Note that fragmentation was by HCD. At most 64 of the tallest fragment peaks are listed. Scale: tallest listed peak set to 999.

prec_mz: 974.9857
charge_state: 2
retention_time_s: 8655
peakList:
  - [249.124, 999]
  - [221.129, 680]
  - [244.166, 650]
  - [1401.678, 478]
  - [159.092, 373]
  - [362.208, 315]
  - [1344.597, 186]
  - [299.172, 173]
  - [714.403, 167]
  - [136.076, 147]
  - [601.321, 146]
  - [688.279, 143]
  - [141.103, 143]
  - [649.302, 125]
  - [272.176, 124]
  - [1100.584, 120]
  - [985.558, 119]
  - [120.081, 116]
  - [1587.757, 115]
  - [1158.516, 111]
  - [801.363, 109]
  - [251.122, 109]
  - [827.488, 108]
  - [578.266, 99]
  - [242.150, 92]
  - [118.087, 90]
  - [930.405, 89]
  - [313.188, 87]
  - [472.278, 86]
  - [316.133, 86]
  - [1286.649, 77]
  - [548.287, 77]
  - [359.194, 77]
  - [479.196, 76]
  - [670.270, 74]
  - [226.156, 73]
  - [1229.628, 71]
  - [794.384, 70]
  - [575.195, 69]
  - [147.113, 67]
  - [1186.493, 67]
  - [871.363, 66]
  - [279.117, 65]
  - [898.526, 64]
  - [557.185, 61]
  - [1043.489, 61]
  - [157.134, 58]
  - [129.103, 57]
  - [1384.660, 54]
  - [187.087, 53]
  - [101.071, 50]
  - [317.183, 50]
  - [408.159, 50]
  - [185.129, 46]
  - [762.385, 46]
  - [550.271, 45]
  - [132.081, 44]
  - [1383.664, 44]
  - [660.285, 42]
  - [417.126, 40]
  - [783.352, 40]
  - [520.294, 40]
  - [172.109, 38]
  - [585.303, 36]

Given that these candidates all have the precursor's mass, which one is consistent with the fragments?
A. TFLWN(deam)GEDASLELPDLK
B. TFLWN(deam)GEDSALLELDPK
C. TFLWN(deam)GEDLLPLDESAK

B = TFLWN(deam)GEDSALLELDPK. For the b and y ions, the match counts are 14 for A, 18 for B and 11 for C.

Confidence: almost certain
Peak assignments: 120.081 is immonium F, 129.103 is y1-H2O, 147.113 is y1, 157.134 is int AL-CO, 159.092 is immonium W, 185.129 is int AL, 221.129 is a2, 226.156 is y2-H2O, 244.166 is y2, 249.124 is b2, 359.194 is y3, 362.208 is b3, 417.126 is int N(deam)GED, 472.278 is y4, 520.294 is a4, 548.287 is b4, 601.321 is y5, 714.403 is y6, 794.384 is y14^2, 827.488 is y7, 898.526 is y8, 985.558 is y9, 1100.584 is y10, 1229.628 is y11, 1286.649 is y12, 1383.664 is y13-H2O, 1384.660 is y13-NH3, 1401.678 is y13, 1587.757 is y14